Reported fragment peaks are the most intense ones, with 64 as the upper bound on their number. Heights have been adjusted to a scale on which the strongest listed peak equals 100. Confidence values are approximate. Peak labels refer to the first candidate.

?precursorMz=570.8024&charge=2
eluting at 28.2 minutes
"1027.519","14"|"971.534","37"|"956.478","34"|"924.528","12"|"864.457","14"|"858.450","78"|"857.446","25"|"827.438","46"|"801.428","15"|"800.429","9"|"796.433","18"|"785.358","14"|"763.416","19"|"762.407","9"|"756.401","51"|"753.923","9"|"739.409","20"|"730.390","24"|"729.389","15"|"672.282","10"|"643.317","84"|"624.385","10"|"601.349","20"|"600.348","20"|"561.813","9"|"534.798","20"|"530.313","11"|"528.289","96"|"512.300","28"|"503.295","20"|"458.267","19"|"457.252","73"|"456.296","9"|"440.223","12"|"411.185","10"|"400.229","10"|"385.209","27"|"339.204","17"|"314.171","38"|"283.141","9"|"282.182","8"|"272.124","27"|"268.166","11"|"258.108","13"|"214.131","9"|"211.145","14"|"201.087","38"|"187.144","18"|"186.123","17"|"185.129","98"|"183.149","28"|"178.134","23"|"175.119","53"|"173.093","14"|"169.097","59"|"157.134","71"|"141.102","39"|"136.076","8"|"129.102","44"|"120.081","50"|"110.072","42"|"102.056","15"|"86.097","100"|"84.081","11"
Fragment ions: {"175.12": "y1+ +R", "457.25": "y4+ +PGQ", "528.29": "y5+ +A", "643.32": "y6+ +D", "756.40": "y7+ +L", "827.44": "y8+ +A", "956.48": "y9+ +E", "1027.52": "y10+ +A", "185.13": "b2+ +LA", "314.17": "b3+ +E", "385.21": "b4+ +A", "440.22": "y4-NH3+", "157.13": "a2+", "173.09": "int AE-CO", "201.09": "int AE", "272.12": "int AEA", "283.14": "int PGQ", "86.10": "imm. L/I", "102.06": "imm. E"}
Matches:
- LAEALDAPGQR (99%)
Theoretical neutral mass: 1139.5935 Da
Mass error: -2.8 ppm
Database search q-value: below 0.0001
Source protein: Sporadically distributed protein, TIGR04141 family (FRAAL6325, Q0RC79)
Precursor neutral mass: 1139.590 Da
Probably co-isolated: APLGAEAAPSVR/2 at m/z 569.81, with b2+ 169.10, b3+ 282.18, b4+ 339.20, y6+ 600.35, y7+ 729.39, y8+ 800.43, y9+ 857.45

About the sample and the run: The sample was sourced from Frankia alni ACN14a. Experimental condition: strain: ACN14a. The digesting enzyme was trypsin. Recorded on Q Exactive.